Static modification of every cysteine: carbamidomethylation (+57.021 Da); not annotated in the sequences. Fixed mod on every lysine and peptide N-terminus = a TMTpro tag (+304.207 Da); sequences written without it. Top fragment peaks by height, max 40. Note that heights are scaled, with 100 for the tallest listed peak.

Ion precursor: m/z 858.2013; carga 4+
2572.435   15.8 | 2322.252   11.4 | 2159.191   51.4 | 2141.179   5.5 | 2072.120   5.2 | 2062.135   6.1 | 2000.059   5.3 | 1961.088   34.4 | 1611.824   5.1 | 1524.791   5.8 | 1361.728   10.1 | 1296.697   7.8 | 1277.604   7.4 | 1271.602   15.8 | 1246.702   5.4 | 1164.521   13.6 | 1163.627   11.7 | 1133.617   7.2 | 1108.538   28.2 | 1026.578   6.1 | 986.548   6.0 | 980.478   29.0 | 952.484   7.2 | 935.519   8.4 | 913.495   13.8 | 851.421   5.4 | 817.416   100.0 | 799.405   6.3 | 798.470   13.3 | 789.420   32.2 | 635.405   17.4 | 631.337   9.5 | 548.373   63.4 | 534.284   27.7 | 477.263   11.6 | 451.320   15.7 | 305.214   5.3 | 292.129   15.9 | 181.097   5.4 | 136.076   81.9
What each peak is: [(136.076, "Imm-Y"), (292.129, "int YQ"), (305.214, "cleaved tag"), (451.320, "y1"), (477.263, "b2"), (534.284, "b3"), (548.373, "y2"), (631.337, "b4"), (635.405, "y3"), (789.420, "a5"), (798.470, "y4"), (799.405, "b5-H2O"), (817.416, "b5"), (913.495, "y5"), (935.519, "int PEKEF"), (952.484, "a6"), (980.478, "b6"), (986.548, "int PTPEKE"), (1026.578, "y6"), (1108.538, "b7"), (1271.602, "b8"), (1961.088, "y11"), (2062.135, "y12"), (2141.179, "y13-H2O"), (2159.191, "y13"), (2322.252, "y14")]
Likeliest peptide: GDGPWYQYPTPEKEFIDYSPK (confident)
Elemental formula: C143[13C]21H236N28[15N]6O45
Intensity explained: 85%
Bonds covered: 15 of 20
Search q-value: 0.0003
Species: Rattus norvegicus
Stretches of unproven order: G1-D2, P11-F15

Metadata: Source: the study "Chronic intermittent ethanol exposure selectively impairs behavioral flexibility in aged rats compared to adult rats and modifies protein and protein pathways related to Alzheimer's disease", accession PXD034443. This sample is of Rattus norvegicus origin. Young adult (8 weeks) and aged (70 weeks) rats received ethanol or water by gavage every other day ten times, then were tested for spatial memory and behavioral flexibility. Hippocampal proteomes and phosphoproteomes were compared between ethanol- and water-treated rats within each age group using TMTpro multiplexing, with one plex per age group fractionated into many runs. Experimental condition: material: hippocampus; time: aged (70 weeks old at start); tmt mix: ethanol gavage and water gavage rats; fraction: 2. Protease used: trypsin. Measured on Q Exactive HF.